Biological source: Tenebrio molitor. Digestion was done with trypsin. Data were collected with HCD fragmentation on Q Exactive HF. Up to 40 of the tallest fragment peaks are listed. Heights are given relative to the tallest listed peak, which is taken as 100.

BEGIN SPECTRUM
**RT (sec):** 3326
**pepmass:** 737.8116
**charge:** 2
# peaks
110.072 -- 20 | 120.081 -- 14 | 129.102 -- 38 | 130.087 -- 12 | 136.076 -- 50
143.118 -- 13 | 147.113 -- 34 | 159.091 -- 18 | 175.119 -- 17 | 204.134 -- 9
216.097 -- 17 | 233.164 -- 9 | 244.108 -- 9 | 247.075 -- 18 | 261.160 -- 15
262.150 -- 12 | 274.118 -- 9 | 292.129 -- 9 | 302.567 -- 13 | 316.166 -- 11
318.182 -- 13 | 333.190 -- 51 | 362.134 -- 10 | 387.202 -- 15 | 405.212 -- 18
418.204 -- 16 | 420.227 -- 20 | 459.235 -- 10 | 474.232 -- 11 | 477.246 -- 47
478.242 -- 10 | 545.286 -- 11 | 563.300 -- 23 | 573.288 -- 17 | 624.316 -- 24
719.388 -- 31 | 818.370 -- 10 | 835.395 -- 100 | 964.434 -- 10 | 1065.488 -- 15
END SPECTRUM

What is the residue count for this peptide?
It has 12 residues.

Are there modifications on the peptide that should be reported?
The answer is no.

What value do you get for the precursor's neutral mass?
A neutral mass of 1473.609 Da follows from (m/z − 1.00728) × 2.

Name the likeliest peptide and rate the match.
MDYTEPPYSESR
Est. probability: 0.99

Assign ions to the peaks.
175.119 y1+ | 262.150 y2+ | 835.395 y7+ | 418.204 y7++ | 964.434 y8+ | 1065.488 y9+ | 247.075 b2+ | 818.370 y7-NH3+ | 136.076 imm. Y